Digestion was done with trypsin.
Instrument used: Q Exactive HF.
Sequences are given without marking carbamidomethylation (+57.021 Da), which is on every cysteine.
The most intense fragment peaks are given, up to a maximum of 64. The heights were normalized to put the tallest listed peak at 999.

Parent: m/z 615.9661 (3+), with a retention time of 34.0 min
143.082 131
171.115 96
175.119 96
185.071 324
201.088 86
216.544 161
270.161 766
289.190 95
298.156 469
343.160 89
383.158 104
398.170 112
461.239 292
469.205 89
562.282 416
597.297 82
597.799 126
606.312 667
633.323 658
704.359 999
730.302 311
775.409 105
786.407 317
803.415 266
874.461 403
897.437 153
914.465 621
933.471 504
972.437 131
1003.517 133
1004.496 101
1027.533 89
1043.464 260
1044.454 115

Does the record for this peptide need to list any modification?
None.

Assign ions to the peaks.
y3 +AAK: 289.190
y5 +GD: 461.239
y6 +T: 562.282
y7 +A: 633.323
y8 +A: 704.359
y9 +V: 803.415
y10 +A: 874.461
y11 +E: 1003.517
b2 +AA: 143.082
b4 +AE: 343.160
b9: 730.302
b11 +IE: 972.437
b12 +A: 1043.464
y9-NH3: 786.407
internal-AV: 171.115
internal-AE: 201.088

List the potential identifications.
AAAEGGSGEIEAVAATGDAAK
P(correct): 0.99

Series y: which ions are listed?
y3, y5, y6, y7, y8, y9, y10 and y11.

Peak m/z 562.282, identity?
It is y6 at m/z 562.282: the last 6 residues (TGDAAK), charge 1+.